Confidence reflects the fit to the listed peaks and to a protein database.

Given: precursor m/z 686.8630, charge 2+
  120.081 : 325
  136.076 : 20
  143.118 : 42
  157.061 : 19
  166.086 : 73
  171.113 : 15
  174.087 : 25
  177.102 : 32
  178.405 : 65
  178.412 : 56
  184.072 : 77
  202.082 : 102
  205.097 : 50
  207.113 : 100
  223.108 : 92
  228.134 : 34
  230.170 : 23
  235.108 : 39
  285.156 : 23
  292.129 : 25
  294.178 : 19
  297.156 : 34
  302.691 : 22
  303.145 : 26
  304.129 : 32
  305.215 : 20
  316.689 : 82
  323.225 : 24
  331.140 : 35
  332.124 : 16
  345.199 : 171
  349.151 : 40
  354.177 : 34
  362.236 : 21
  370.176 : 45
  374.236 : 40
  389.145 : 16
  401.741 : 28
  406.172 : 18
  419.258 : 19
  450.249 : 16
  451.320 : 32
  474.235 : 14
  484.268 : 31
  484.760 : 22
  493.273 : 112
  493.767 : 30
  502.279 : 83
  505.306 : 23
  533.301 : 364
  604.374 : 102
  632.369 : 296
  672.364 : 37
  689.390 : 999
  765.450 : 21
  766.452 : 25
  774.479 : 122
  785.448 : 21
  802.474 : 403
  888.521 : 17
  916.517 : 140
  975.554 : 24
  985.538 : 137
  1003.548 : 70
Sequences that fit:
1. [TMTpro]-GGNVGINSFGF (prob. 0.99)
Modifications: a TMTpro tag on the N-terminus; Elemental formula: C56[13C]7H94N14[15N]2O18; Theoretical neutral mass: 1371.7108 Da; Precursor error: +0.5 ppm; Intensity explained: 78%; Bonds covered: 10 of 10; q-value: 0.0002; Protein match: Fatty acid synthase (FASN, P49327); Species: Homo sapiens; Measured neutral mass: 1371.711 Da; Specificity: one end was not made by the enzyme; Residues the ladder does not order: none
Explained peaks:
  120.081 : 325 (Imm-F)
  136.076 : 20 (unassigned)
  143.118 : 42 (int. GI-CO)
  157.061 : 19 (unassigned)
  166.086 : 73 (y1)
  171.113 : 15 (int. GI)
  174.087 : 25 (int. NS-CO)
  177.102 : 32 (unassigned)
  178.405 : 65 (unassigned)
  178.412 : 56 (unassigned)
  184.072 : 77 (int. NS-H2O)
  202.082 : 102 (int. NS)
  205.097 : 50 (y2-H2O)
  207.113 : 100 (int. SF-CO)
  223.108 : 92 (y2)
  228.134 : 34 (int. IN)
  230.170 : 23 (unassigned)
  235.108 : 39 (int. SF)
  285.156 : 23 (int. GIN)
  292.129 : 25 (int. SFG)
  294.178 : 19 (unassigned)
  297.156 : 34 (unassigned)
  302.691 : 22 (unassigned)
  303.145 : 26 (unassigned)
  304.129 : 32 (unassigned)
  305.215 : 20 (whole tag)
  316.689 : 82 (unassigned)
  323.225 : 24 (unassigned)
  331.140 : 35 (int. NSF-H2O)
  332.124 : 16 (unassigned)
  345.199 : 171 (unassigned)
  349.151 : 40 (int. NSF)
  354.177 : 34 (unassigned)
  362.236 : 21 (b1)
  370.176 : 45 (y3)
  374.236 : 40 (unassigned)
  389.145 : 16 (unassigned)
  401.741 : 28 (unassigned)
  406.172 : 18 (int. NSFG)
  419.258 : 19 (b2)
  450.249 : 16 (unassigned)
  451.320 : 32 (unassigned)
  474.235 : 14 (unassigned)
  484.268 : 31 (unassigned)
  484.760 : 22 (unassigned)
  493.273 : 112 (unassigned)
  493.767 : 30 (unassigned)
  502.279 : 83 (unassigned)
  505.306 : 23 (a3)
  533.301 : 364 (b3)
  604.374 : 102 (a4)
  632.369 : 296 (b4)
  672.364 : 37 (b5-NH3)
  689.390 : 999 (b5)
  765.450 : 21 (unassigned)
  766.452 : 25 (unassigned)
  774.479 : 122 (a6)
  785.448 : 21 (b6-NH3)
  802.474 : 403 (b6)
  888.521 : 17 (a7)
  916.517 : 140 (b7)
  975.554 : 24 (a8)
  985.538 : 137 (b8-H2O)
  1003.548 : 70 (b8)

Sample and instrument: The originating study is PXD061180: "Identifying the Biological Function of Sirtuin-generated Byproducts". Sample organism: Homo sapiens. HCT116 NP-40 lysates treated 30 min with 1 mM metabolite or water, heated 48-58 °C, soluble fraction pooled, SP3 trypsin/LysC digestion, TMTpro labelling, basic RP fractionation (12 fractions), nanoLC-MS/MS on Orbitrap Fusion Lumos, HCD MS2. Sample details: strain: HCT116; material: cell lysate; extract: soluble fraction after 48-58 °C heat gradient; multiplexed treatments: water control, O-acetyl-ADP-ribose, ADP-ribose, nicotinamide, NAD, AMP (1 mM each). Digestion protease: trypsin. Mass spectrometer Orbitrap Fusion Lumos, fragmentation HCD.